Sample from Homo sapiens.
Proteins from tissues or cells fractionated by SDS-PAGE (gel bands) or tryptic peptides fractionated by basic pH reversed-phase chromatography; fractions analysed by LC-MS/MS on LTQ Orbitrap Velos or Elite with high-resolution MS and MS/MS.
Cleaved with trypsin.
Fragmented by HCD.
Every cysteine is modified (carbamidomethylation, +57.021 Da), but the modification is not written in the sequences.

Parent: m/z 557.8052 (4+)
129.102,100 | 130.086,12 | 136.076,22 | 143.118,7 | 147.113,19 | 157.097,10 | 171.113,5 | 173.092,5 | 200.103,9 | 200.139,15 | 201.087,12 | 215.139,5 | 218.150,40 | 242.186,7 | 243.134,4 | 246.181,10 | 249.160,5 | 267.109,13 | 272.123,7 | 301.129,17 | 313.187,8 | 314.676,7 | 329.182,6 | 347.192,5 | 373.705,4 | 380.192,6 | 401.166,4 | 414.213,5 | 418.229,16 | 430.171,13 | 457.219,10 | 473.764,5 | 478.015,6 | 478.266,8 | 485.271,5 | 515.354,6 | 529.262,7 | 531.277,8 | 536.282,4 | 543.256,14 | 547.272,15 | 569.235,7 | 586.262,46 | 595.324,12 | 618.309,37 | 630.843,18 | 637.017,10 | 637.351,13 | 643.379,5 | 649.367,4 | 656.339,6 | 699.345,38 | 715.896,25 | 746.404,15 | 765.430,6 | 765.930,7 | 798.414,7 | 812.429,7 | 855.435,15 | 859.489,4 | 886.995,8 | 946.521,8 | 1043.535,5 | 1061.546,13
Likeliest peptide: (carb)-LYHELVGLAKDSLKAEAEAK
ID confidence: confident
Monoisotopic mass: 2227.1848 Da; Intensity explained: 88%; Residues the ladder does not order: none
Ions assigned:
- 129.102: a(1)
- 130.086: y(1)-NH3
- 136.076: immonium Y
- 143.118: int(GL-CO)
- 147.113: y(1)
- 157.097: b(1)
- 171.113: int(GL)
- 173.092: int(AE-CO)
- 200.139: y(2)-H2O
- 201.087: int(AE)
- 215.139: int(EL-CO)
- 218.150: y(2)
- 242.186: int(LK)
- 243.134: int(EL)
- 267.109: int(HE)
- 272.123: int(AEA)
- 301.129: int(YH)
- 329.182: y(3)-H2O
- 347.192: y(3)
- 373.705: y(7) 2+
- 380.192: int(HEL)
- 401.166: int(AEAE)
- 418.229: y(4)
- 430.171: int(YHE)
- 457.219: b(3)
- 473.764: y(9) 2+
- 478.015: y(18) 4+
- 478.266: y(18) 4+ iso1
- 529.262: y(5)-H2O
- 531.277: y(10) 2+
- 543.256: int(YHEL)
- 547.272: y(5)
- 586.262: b(4)
- 595.324: y(11) 2+
- 618.309: y(6)
- 630.843: y(12) 2+
- 637.017: y(18) 3+
- 637.351: y(18) 3+ iso1
- 699.345: b(5)
- 715.896: y(14) 2+
- 746.404: y(7)
- 765.430: y(15) 2+
- 765.930: y(15) 2+ iso1
- 798.414: b(6)
- 855.435: b(7)
- 859.489: y(8)
- 946.521: y(9)
- 1043.535: y(10)-H2O
- 1061.546: y(10)